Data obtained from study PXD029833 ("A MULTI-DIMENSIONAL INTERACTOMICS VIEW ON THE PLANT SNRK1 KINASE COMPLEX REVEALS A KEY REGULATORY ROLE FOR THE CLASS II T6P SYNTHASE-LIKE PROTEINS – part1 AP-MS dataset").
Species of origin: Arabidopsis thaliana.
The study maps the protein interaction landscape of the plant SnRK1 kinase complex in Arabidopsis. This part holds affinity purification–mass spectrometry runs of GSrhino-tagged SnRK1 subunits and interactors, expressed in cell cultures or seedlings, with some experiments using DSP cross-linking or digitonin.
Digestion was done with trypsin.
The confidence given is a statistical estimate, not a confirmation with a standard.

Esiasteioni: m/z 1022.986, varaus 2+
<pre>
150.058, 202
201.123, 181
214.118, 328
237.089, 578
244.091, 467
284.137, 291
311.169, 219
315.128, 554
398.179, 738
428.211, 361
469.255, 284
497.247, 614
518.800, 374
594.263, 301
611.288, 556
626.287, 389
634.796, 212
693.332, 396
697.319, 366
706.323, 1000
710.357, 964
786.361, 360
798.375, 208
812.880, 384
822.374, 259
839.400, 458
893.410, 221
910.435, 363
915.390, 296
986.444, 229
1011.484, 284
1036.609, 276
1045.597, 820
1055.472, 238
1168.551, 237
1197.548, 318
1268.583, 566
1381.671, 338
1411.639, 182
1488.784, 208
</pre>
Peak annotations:
150.058: y1 +M
237.089: y2 +S
214.118: b2 +VN
311.169: b3 +P
497.247: b4 +W
611.288: b5 +N
710.357: b6 +V
839.400: b7 +E
910.435: b8 +A
1011.484: b9 +T
1197.548: b11 +GE
1268.583: b12 +A
1381.671: b13 +L
594.263: b5-NH3
693.332: b6-NH3
822.374: b7-NH3
893.410: b8-NH3
469.255: a4
201.123: internal LS
244.091: internal NE
284.137: internal PW
315.128: internal NEA
398.179: internal NPW
428.211: internal EALN
626.287: internal PWNVE
Sequence: VNPWNVEATGEALNEALSM
Estimated confidence: near certain, 99%
Other candidates: -
Calculated monoisotopic mass: 2043.9572 Da | Explained intensity: 65% | Backbone bonds with an ion: 13 of 18 | Precursor neutral mass: 2043.957 Da | Peptide ends: one end was not made by the enzyme | Residues whose order the peaks leave open: V1-N2, G10-E11, N14-L17